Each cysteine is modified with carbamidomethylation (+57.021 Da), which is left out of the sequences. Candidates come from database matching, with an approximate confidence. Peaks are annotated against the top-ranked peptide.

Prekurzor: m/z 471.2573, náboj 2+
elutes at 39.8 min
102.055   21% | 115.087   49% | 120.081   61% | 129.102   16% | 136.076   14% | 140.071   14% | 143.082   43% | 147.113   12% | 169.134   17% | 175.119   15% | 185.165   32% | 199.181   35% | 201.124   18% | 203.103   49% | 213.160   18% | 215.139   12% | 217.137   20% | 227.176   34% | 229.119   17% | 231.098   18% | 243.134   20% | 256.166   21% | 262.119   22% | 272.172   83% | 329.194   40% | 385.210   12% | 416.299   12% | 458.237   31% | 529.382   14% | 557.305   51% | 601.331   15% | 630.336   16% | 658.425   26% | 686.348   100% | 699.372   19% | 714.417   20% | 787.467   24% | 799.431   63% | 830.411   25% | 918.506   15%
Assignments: 175.119 (y(1)), 272.172 (y(2)), 329.194 (y(3)), 458.237 (y(4)), 557.305 (y(5)), 686.348 (y(6)), 799.431 (y(7)), 143.082 (b(1)), 256.166 (b(2)), 385.210 (b(3)), 115.087 (a(1)), 201.124 (internal EV-CO), 215.139 (internal IE-CO), 229.119 (internal EV), 243.134 (internal IE), 102.055 (imm. E)
Possible peptides:
  [Carbamyl]-VIEVEGPR	90%
PTMs: carbamylation on the N-terminus | Theoretical neutral mass: 940.4978 Da | Precursor error: +2.4 ppm | Share of listed intensity explained: 52% | Bonds covered: 7 of 7 | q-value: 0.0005 | Measured neutral mass: 940.500 Da | Stretches of unproven order: none

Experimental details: Sample source (organism): Arabidopsis thaliana. Sample conditions: material: whole seedlings; time: 11 days old. The protease used was trypsin. Data were collected with HCD fragmentation on Orbitrap Fusion Lumos.